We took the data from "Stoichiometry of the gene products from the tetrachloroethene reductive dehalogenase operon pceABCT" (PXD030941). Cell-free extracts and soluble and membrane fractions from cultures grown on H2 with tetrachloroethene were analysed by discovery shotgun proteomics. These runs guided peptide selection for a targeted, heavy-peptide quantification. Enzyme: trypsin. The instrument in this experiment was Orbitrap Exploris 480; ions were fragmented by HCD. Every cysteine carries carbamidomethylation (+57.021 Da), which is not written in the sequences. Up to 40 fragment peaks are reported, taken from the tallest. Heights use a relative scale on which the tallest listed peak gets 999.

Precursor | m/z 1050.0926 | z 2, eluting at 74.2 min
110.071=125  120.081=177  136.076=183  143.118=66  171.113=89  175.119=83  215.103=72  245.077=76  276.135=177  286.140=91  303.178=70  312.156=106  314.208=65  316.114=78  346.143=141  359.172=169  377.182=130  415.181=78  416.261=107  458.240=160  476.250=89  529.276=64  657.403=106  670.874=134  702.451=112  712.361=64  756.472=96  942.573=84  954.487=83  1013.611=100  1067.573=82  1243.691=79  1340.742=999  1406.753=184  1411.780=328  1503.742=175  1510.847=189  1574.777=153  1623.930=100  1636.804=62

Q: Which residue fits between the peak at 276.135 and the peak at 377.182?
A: The gap amounts to 101.047; the matching residue is threonine (T) at residue mass 101.048.

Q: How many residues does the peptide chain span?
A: It has 19 residues.

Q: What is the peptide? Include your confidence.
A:
#1 FQTVIVAPPTVEDTISILR [high]

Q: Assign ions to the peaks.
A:
ion	m/z
immonium F	120.081
int. VA-CO	143.118
int. VA	171.113
y1	175.119
int. ED	245.077
b2	276.135
int. TVI	314.208
b3-H2O	359.172
b3	377.182
b4-H2O	458.240
b4	476.250
y12^2+	670.874
y6	702.451
y11	1243.691
y12	1340.742
y13	1411.780
y14	1510.847
y15	1623.930

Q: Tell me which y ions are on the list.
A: y1, y6, y11, y12, y13, y14 and y15.

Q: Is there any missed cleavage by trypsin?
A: None were missed.